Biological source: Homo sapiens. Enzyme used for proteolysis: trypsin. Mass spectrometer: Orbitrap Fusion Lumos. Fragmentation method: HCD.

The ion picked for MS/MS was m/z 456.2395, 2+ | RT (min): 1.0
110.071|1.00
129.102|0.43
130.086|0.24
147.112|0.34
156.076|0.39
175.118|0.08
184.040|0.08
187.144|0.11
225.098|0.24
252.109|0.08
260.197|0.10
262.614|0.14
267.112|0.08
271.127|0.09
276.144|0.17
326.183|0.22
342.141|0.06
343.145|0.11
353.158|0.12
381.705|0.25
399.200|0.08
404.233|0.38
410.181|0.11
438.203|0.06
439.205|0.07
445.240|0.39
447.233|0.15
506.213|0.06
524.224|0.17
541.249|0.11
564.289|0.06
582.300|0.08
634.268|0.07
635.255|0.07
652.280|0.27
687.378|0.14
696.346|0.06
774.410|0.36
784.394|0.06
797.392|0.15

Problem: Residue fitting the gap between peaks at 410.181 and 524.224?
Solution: The gap equals 114.043 and corresponds to asparagine (N), which has a residue mass of 114.043.

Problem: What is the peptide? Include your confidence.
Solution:
- HSGQNQLK (confidence 0.99)

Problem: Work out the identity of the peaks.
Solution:
- y1, 147.112
- y2, 260.197
- y6, 687.378
- y7, 774.410
- b2, 225.098
- b4, 410.181
- b5, 524.224
- b5^2, 262.614
- b6, 652.280
- y1-H2O, 129.102
- y1-NH3, 130.086
- b5-H2O, 506.213
- b6-H2O, 634.268
- b6-NH3, 635.255
- p-H2O^2, 447.233
- imm H, 110.071